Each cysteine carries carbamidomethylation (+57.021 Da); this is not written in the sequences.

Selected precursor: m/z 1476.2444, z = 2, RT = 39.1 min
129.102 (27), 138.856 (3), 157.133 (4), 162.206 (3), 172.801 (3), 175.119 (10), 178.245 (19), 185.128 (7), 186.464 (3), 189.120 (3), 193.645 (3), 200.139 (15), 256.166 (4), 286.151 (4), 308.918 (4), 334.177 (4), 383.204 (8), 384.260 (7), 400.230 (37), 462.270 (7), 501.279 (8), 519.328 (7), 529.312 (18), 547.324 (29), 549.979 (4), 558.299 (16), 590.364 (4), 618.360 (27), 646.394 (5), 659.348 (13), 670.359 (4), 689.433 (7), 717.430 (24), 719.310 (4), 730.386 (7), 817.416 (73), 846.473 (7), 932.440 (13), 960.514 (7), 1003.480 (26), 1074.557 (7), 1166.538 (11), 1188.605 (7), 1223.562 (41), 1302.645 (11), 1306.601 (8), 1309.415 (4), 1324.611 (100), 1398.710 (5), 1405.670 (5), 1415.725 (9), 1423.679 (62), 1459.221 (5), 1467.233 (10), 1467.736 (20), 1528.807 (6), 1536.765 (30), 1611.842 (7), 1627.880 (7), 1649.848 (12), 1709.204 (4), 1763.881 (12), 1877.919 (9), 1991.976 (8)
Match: ALAKYAVENNNNLLVTGYADSATGTPQR - confident
Mass error: -1.4 ppm | Backbone bonds with an ion: 25 of 27 | Species: Prevotella intermedia | Neutral mass: 2950.474 Da | Order not shown by the fragments: A1-L2, P26-Q27
Peak identities:
a2: 157.133
y1: 175.119
b2: 185.128
internal AK: 200.139
b3: 256.166
y2-NH3: 286.151
internal YAV: 334.177
y3-NH3: 383.204
b4: 384.260
y3: 400.230
internal KYAV: 462.270
y4: 501.279
a5: 519.328
b5-H2O: 529.312
b5: 547.324
y5: 558.299
a6: 590.364
b6: 618.360
y6: 659.348
a7: 689.433
b7: 717.430
y7: 730.386
y8: 817.416
b8: 846.473
y9: 932.440
b9: 960.514
y10: 1003.480
b10: 1074.557
y11: 1166.538
b11: 1188.605
y12: 1223.562
b12: 1302.645
y13-H2O: 1306.601
y13: 1324.611
b13-NH3: 1398.710
y14-H2O: 1405.670
b13: 1415.725
y14: 1423.679
parent-H2O++: 1467.233
parent-NH3++: 1467.736
b14: 1528.807
y15: 1536.765
b15: 1627.880
y16: 1649.848
y17: 1763.881
y18: 1877.919
y19: 1991.976

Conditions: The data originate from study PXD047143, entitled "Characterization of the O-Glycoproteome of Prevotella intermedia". The sample derives from Prevotella intermedia ATCC 25611 = DSM 20706. The sample: strain: ATCC 25611. The proteins were cleaved with trypsin. Instrument | Orbitrap Fusion Lumos.